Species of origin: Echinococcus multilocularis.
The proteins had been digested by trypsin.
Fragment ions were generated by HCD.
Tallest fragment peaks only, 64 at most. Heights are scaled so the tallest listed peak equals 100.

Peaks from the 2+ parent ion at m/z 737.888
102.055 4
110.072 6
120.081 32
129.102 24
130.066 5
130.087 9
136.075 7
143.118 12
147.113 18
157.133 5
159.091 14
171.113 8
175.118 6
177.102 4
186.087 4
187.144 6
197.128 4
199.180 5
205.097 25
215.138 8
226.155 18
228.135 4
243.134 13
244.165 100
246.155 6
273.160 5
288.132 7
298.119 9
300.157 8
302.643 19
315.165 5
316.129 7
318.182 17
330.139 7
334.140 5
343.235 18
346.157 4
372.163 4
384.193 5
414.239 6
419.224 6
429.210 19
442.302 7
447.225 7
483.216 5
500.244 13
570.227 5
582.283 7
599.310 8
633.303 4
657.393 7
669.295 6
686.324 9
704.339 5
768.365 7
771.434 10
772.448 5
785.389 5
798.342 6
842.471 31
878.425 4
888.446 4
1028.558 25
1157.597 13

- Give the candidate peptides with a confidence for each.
  FGIEWANSQVVPK
ID confidence: very strong
Lower-ranked matches: none

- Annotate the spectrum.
  imm(E) 102.055; imm(F) 120.081; y1-H2O 129.102; y1-NH3 130.087; internal GI-CO 143.118; y1 147.113; imm(W) 159.091; internal GI 171.113; a2 177.102; internal AN 186.087; internal VP 197.128; b2 205.097; internal IE-CO 215.138; y2-H2O 226.155; internal QV 228.135; internal IE 243.134; y2 244.165; internal EW-CO 288.132; internal EW-H2O 298.119; internal GIE 300.157; internal SQV 315.165; internal EW 316.129; b3 318.182; internal NSQ 330.139; y3 343.235; b4-H2O 429.210; y4 442.302; b4 447.225; b5 633.303; y6 657.393; b6-H2O 686.324; b6 704.339; y7 771.434; y8 842.471; y9 1028.558; y10 1157.597